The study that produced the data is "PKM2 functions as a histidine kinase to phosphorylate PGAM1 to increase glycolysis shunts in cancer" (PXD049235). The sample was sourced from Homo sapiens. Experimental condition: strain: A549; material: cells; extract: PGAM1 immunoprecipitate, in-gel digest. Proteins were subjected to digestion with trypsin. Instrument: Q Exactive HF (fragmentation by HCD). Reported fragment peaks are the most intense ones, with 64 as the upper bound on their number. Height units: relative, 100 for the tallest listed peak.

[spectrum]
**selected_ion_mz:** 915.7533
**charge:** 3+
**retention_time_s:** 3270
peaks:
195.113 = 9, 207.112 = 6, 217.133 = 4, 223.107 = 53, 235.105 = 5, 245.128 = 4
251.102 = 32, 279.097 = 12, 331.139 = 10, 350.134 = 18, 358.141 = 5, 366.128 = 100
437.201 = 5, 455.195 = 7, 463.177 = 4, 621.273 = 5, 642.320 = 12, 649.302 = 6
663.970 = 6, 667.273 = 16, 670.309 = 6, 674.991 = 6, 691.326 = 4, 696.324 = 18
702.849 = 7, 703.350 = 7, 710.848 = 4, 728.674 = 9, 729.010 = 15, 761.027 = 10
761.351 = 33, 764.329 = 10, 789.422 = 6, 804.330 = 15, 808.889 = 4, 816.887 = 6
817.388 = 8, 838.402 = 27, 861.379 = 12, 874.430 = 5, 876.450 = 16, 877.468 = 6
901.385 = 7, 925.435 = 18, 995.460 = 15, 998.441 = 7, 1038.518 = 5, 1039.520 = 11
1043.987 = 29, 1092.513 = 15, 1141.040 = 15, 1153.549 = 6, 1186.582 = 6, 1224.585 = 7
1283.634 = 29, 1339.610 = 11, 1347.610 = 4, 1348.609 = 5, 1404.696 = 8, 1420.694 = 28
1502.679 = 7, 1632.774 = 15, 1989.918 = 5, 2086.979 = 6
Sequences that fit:
* SYDVPPPPMEPDHPFYSNISK[+57.0215]DR	0.60
* SYDVPPPPMEPDHPFYSNISKD[+57.0215]R	0.10
Too few site-determining ions to place the modification firmly.
Annotation for the leading candidate: 366.13 (b3), 223.11 (a2), 251.10 (b2), 1043.99 (y17++), 1283.63 (y10), 1420.69 (y11), 667.27 (int PPMEPD), 876.45 (y7), 1141.04 (y19++), 1632.77 (y13), 995.46 (y16++), 279.10 (int YD), 642.32 (y10++), 1039.52 (y8), 195.11 (int PP), 817.39 (y13++ M+1), 455.20 (int PPME), 2086.98 (y17), 1186.58 (y9), 649.30 (int PPPPME), 789.42 (y6), 816.89 (y13++), 1989.92 (y16), 358.14 (int PME), 245.13 (int PF), 710.85 (y11++), 217.13 (int PF-CO)